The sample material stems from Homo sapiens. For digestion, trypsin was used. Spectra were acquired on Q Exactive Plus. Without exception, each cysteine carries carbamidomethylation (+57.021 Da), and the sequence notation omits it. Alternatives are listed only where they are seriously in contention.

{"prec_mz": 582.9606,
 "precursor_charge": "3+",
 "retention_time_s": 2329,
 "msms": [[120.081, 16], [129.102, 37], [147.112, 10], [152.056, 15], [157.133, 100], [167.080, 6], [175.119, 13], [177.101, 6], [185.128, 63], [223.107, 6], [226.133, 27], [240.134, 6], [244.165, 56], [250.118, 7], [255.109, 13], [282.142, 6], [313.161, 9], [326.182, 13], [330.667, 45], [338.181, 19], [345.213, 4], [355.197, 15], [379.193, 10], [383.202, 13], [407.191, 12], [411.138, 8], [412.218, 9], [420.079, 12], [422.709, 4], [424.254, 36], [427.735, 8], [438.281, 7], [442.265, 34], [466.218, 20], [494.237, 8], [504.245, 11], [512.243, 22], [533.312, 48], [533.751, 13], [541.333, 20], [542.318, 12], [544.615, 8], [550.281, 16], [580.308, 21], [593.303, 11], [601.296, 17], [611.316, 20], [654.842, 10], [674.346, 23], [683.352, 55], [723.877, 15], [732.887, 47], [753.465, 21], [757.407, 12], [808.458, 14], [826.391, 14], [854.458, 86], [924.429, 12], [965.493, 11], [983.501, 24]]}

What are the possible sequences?
#1 ALVGS[Phospho]QKEPSEVPTPK (confident, 99%)

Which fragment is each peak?
129.102: y1-H2O, 147.112: y1, 157.133: a2, 185.128: b2, 244.165: y2, 345.213: y3, 355.197: internal KEP, 424.254: y4-H2O, 427.735: y8^2, 442.265: y4, 541.333: y5, 654.842: y12-H3PO4^2, 683.352: y13-H3PO4^2, 732.887: y14-H3PO4^2, 757.407: y7, 854.458: y8, 965.493: y9-H2O, 983.501: y9

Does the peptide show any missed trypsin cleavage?
Total missed: 1 (after K7).

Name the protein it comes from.
High mobility group protein HMG-I/HMG-Y (HMGA1, P17096), residues 40 to 55.